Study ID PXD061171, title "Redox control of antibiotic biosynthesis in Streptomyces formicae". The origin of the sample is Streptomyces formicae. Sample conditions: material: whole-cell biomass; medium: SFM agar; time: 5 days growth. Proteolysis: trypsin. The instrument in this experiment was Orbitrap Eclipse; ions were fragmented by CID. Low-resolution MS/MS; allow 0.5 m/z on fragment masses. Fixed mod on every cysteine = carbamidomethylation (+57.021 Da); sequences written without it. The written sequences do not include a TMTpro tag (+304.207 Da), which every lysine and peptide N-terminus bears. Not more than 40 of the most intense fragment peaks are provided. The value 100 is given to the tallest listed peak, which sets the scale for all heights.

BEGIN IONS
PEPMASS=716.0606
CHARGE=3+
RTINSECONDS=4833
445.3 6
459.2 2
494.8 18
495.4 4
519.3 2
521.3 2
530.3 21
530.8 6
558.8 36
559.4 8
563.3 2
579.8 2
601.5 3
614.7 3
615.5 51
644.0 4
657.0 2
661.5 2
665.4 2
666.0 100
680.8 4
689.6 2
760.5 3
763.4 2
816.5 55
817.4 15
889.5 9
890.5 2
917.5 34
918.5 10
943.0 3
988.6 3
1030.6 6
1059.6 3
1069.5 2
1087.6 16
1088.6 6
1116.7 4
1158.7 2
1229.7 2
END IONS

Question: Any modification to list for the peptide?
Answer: Nope.

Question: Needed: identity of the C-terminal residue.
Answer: Arginine (R)

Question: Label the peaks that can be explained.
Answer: 519.3 y5 | 816.5 y8 +PSL | 917.5 y9 +T | 1030.6 y10 +I | 1087.6 y11 +G | 1158.7 y12 +A | 661.5 b4 | 760.5 b5 +V | 889.5 b6 +E | 988.6 b7 +V | 494.8 b7(2+) | 1059.6 b8 +A | 530.3 b8(2+) | 1116.7 b9 +G | 558.8 b9(2+) | 1229.7 b10 +I | 615.5 b10(2+) | 666.0 b11(2+) +T | 943.0 b17(2+) | 657.0 b11-H2O(2+) | 817.4 y8 M+1 | 890.5 b6 M+1 | 918.5 y9 M+1 | 1088.6 y11 M+1

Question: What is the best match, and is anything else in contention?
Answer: IADGVEVAGITPSLDAASR 0.99

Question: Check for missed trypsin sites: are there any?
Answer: Count: 0.

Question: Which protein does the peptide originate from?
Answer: site-specific DNA-methyltransferase (adenine-specific) (KY5_6035, A0A291QHY2), residues 1045 to 1063.

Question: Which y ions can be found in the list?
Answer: y5, y8, y9, y10, y11 and y12.

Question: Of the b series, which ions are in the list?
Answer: b4, b5, b6, b7, b8, b9, b10, b11 and b17.